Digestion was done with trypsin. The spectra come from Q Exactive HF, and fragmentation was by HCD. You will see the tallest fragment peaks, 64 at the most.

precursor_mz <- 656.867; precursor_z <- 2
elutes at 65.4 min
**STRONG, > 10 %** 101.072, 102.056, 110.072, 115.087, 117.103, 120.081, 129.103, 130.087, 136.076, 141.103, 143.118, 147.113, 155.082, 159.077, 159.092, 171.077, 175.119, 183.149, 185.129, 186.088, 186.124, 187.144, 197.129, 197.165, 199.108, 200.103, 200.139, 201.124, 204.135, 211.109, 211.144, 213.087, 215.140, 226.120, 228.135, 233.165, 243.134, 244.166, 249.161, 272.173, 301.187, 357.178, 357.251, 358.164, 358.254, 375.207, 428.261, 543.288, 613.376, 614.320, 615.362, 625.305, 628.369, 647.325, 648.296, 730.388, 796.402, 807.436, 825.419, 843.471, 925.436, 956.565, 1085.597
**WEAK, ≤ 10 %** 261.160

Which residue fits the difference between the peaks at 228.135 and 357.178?
The residue matching the gap of 129.043 is glutamate (E), residue mass 129.043.

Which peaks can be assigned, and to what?
y1+ +R = 175.119; y5+ = 615.362; y6+ +D = 730.388; y7+ +L = 843.471; y8+ +I = 956.565; y9+ +E = 1085.597; b2+ +VQ = 228.135; b3+ +E = 357.178; b2-NH3+ = 211.109; a2+ = 200.139; imm. Q = 101.072; imm. E = 102.056

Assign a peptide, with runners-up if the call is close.
1. VQEILDNVQVR - very high

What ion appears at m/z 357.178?
The signal at m/z 357.178 is annotated b3+: the first 3 residues (VQE), charge 1+.

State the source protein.
Centriolar coiled-coil protein of 110 kDa (CCP110, O43303), residues 82 to 92.

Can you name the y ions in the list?
y1, y5, y6, y7, y8 and y9.